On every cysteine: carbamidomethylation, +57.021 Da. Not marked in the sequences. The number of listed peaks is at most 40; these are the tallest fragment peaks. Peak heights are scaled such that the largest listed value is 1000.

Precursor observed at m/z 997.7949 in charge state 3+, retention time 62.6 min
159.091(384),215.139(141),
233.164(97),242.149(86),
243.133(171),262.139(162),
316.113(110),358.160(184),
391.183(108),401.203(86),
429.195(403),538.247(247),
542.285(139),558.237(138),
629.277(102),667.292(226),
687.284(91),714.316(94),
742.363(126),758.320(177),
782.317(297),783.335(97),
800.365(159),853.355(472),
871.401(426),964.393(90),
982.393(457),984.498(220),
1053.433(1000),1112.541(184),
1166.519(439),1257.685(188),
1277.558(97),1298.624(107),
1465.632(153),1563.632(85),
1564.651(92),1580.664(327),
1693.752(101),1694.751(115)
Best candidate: IEDAIEEAIQWLDGNQLAEADEFEDK
Estimated probability: 0.99
Mods: none; Chemical formula: C130H195N31O50; Theoretical neutral mass: 2990.3669 Da; Precursor mass error: -1.3 ppm; Matched intensity: 83%; Backbone bonds with an ion: 19 of 25; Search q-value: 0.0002; Precursor neutral mass: 2990.363 Da
Fragment assignments: 262.139 (y_2), 391.183 (y_3), 538.247 (y_4), 667.292 (y_5), 782.317 (y_6), 853.355 (y_7), 982.393 (y_8), 1053.433 (y_9), 1166.519 (y_10), 1465.632 (y_13), 1580.664 (y_14), 1693.752 (y_15), 243.133 (b_2), 358.160 (b_3), 429.195 (b_4), 542.285 (b_5), 800.365 (b_7), 871.401 (b_8), 1112.541 (b_10), 1298.624 (b_11), 964.393 (y_8-H2O), 1277.558 (y_11-NH3), 1563.632 (y_14-NH3), 215.139 (a_2), 401.203 (a_4), 242.149 (IQ internal), 316.113 (EDA internal), 159.091 (immonium W), 1694.751 (y_15 M+1)

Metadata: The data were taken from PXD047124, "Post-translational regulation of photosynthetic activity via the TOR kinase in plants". This sample is of Nicotiana benthamiana origin. Sample conditions: material: leaf; treatment: biotin labelling; time: 30 min; extract: streptavidin enrichment of biotinylated proteins. enzyme=trypsin. Tandem mass spectra were obtained on Q Exactive by means of HCD fragmentation.